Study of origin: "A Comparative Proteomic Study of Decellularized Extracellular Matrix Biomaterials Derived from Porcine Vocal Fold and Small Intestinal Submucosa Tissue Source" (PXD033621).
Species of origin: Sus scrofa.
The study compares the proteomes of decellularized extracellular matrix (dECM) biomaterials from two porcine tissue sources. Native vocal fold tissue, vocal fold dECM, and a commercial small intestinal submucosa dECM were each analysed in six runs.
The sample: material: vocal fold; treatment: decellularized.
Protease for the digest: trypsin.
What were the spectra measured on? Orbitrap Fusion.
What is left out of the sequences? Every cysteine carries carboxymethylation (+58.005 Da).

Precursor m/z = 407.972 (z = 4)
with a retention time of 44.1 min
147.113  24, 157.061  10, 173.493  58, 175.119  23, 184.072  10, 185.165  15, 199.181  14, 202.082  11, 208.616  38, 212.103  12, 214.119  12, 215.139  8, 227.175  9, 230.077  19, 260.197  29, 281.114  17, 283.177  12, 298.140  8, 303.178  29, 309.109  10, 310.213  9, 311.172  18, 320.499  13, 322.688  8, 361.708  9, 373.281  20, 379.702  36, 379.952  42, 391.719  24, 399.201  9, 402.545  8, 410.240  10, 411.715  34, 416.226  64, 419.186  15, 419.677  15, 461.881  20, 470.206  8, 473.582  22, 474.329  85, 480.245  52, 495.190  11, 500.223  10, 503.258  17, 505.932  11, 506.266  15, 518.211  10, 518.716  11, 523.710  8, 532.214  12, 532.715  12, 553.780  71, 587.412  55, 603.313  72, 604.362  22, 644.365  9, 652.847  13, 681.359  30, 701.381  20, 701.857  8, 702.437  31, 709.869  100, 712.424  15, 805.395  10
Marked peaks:
175.119: y1
503.258: y5
411.715: y7^2
480.245: y8^2
320.499: y8^3
553.780: y9^2
603.313: y10^2
402.545: y10^3
652.847: y11^2
681.359: y12^2
709.869: y13^2
473.582: y13^3
505.932: y14^3
379.702: y14^4
805.395: y7-NH3
212.103: internal-PGG
214.119: internal-GGV
311.172: internal-PGGV
410.240: internal-PGGVV
379.952: y14^4 M+1
506.266: y14^3 M+1
Matches:
1) LPGGVVFHYRPGSSR (prob. 99%)
Modifications: none; Intensity explained: 42%; Bond coverage: 10 of 14; Stretches of unproven order: Y9-R10, P11-S14
Looks chimeric with: NDITLLK, charge 2, m/z 408.74; its peaks: y1 147.113, b2 230.077, y2 260.197, y3 373.281, y4 474.329, y5 587.412, y6 702.437